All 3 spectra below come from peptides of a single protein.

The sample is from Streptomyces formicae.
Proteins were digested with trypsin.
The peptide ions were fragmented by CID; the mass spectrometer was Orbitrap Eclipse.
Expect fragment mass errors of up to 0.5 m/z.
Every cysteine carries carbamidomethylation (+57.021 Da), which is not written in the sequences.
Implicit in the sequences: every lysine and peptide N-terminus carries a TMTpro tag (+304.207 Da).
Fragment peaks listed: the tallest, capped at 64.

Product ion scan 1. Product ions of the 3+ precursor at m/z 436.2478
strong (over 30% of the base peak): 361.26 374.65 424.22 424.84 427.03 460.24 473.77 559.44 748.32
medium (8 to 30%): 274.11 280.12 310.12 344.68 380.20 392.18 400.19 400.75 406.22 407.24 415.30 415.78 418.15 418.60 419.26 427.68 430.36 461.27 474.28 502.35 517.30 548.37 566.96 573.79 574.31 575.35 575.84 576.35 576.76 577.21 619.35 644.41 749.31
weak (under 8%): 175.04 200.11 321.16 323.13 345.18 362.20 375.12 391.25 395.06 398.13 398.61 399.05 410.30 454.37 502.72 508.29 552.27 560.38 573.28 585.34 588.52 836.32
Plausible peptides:
1. DAGAEVVSVR, 0.99
Assigned peaks:
m/z 175.04: y1
m/z 274.11: y2
m/z 280.12: y5++
m/z 344.68: y6++
m/z 361.26: y3
m/z 362.20: y3 isotope
m/z 374.65: b5++
m/z 380.20: y7++
m/z 392.18: a1
m/z 415.30: b6-H2O++
m/z 424.22: b6++
m/z 430.36: precursor-H2O+++
m/z 460.24: y4
m/z 461.27: y4 isotope
m/z 473.77: b7++
m/z 508.29: b8-H2O++
m/z 517.30: b8++
m/z 548.37: b3
m/z 559.44: y5
m/z 560.38: y5 isotope
m/z 566.96: b9++
m/z 619.35: b4
m/z 748.32: b5
m/z 749.31: b5 isotope

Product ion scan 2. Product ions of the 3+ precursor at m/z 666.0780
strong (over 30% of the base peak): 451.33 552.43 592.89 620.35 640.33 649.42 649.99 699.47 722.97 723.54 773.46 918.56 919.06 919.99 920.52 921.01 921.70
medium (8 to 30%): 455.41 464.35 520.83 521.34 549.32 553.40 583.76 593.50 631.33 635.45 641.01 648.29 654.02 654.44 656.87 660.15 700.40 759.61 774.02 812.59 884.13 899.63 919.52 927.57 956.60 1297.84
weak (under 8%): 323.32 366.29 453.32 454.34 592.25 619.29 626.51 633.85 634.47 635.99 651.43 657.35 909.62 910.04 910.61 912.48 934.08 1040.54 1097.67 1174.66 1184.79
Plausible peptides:
1. RLNAPALGSLFTK, 0.99
Assigned peaks:
m/z 451.33: y1
m/z 455.41: b6-H2O++
m/z 464.35: b6++
m/z 520.83: b7++
m/z 549.32: b8++
m/z 552.43: y2
m/z 553.40: y2 isotope
m/z 592.89: b9++
m/z 619.29: y9++
m/z 649.42: b10++
m/z 660.15: precursor-H2O+++
m/z 699.47: y3
m/z 700.40: y3 isotope
m/z 722.97: b11++
m/z 759.61: b4 or y12-H2O++
m/z 773.46: b12++
m/z 812.59: y4
m/z 899.63: y5
m/z 909.62: b6-H2O
m/z 927.57: b6
m/z 956.60: y6
m/z 1040.54: b7
m/z 1097.67: b8
m/z 1184.79: b9
m/z 1297.84: b10

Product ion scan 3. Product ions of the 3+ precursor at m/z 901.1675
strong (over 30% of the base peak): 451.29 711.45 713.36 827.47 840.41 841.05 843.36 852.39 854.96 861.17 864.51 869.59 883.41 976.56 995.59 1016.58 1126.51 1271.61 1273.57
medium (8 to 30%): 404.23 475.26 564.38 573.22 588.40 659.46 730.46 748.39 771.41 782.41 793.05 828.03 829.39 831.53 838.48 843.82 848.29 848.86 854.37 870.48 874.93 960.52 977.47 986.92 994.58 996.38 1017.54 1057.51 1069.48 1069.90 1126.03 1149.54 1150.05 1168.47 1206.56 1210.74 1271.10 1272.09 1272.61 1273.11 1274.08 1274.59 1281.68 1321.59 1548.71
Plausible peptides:
1. VAIAATYPDDVAGHFSAFLK, 0.99
Assigned peaks:
m/z 404.23: b1
m/z 451.29: y1
m/z 475.26: b2
m/z 564.38: y2
m/z 588.40: b3
m/z 659.46: b4
m/z 711.45: y3
m/z 730.46: b5
m/z 748.39: y11++
m/z 782.41: y4
m/z 831.53: b6
m/z 843.36: b14++
m/z 854.37: y13++
m/z 869.59: y5
m/z 870.48: y5 isotope
m/z 960.52: b16++
m/z 976.56: b7-H2O
m/z 977.47: b7-H2O isotope
m/z 986.92: y15++ or b17-H2O++
m/z 994.58: b7
m/z 1016.58: y6
m/z 1017.54: y6 isotope
m/z 1057.51: y17++
m/z 1069.48: b18++
m/z 1126.51: b19++
m/z 1149.54: y19++
m/z 1206.56: b9
m/z 1210.74: y8
m/z 1281.68: y9
m/z 1321.59: b10
m/z 1548.71: b13

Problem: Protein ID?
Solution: Decarboxylase (KY5_2967c, A0A291Q925).

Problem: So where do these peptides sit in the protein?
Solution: VAIAATYPDDVAGHFSAFLK (121-140), DAGAEVVSVR (141-150), RLNAPALGSLFTK (225-237).

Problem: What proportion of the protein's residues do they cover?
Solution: Of 245 residues, they cover 43 (18%).